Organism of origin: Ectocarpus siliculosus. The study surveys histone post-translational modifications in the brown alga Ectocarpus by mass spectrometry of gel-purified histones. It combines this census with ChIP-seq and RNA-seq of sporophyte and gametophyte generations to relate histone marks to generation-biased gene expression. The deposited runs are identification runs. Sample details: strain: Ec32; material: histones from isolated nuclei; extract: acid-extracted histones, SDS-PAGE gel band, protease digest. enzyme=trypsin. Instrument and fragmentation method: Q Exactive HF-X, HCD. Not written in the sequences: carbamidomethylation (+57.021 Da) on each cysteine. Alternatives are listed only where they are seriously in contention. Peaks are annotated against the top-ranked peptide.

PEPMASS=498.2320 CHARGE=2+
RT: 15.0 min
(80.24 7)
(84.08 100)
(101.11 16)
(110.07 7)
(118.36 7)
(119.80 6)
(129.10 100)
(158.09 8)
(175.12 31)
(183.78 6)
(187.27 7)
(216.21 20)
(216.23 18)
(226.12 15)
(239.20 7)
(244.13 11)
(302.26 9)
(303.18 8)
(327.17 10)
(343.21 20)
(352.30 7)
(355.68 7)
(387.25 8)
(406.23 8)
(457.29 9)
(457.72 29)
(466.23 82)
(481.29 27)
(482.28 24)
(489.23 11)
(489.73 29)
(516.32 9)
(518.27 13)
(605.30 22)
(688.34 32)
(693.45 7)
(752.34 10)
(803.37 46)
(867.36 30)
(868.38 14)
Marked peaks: 84.08 -> immonium K-NH3; 101.11 -> a1; 158.09 -> y1-NH3; 175.12 -> y1; 226.12 -> b2-H2O; 244.13 -> b2; 303.18 -> y2; 327.17 -> b3-CH4SO; 466.23 -> p-CH4SO 2+; 489.23 -> p-H2O 2+; 489.73 -> p-NH3 2+; 518.27 -> y4; 605.30 -> y5; 688.34 -> y6-CH4SO; 752.34 -> y6; 803.37 -> y7-CH4SO; 867.36 -> y7
Match: KDM(ox)STNQR
Estimated confidence: high
Other possibilities: none close
Modifications: oxidation on M3; Chemical formula: C37H66N14O16S; Calculated mass: 994.4502 Da; Precursor mass error: -0.7 ppm; Matched intensity: 57%; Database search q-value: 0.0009; Source protein: Molecular chaperones HSP70/HSC70, HSP70 superfamily (HSP, D8LI58); Order not fixed by the main ion series: T5-N6